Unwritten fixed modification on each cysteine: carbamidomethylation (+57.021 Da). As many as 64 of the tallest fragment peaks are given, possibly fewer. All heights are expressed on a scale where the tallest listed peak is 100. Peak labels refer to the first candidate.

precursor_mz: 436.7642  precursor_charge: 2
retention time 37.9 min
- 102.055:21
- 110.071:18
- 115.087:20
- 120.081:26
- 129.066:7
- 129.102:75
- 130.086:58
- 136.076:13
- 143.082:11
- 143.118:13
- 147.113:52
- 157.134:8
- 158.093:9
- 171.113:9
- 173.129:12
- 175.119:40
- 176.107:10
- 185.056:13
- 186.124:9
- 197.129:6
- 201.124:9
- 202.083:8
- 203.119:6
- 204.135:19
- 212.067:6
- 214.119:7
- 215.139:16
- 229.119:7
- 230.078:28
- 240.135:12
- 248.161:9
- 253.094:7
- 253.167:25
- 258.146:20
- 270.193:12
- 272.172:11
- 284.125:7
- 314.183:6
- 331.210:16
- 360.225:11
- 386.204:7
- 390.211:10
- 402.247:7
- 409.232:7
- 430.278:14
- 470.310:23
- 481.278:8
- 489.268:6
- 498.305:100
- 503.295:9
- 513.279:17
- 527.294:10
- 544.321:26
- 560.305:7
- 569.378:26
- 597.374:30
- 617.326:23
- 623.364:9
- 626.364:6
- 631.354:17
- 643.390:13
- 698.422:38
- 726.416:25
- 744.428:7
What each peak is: 102.055 -> immonium E; 129.102 -> y1-H2O; 130.086 -> y1-NH3; 147.113 -> y1; 253.167 -> b2-NH3; 258.146 -> y2-H2O; 270.193 -> b2; 470.310 -> a4; 481.278 -> b4-NH3; 498.305 -> b4; 569.378 -> a5; 597.374 -> b5; 698.422 -> a6; 726.416 -> b6
Likeliest peptide: LRVEVEK (prob. 0.95)
Explained intensity: 46%; Protein's organism: Fusobacterium nucleatum; Order not shown by the fragments: L1-R2, V3-E4

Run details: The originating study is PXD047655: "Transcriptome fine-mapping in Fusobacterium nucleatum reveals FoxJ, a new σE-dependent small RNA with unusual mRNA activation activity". The origin of the sample is Fusobacterium nucleatum subsp. nucleatum ATCC 23726. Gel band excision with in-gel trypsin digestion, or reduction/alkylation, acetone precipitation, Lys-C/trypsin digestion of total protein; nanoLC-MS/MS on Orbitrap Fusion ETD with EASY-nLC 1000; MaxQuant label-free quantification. The enzyme used for digestion was trypsin. Data were collected with HCD fragmentation on Orbitrap Fusion.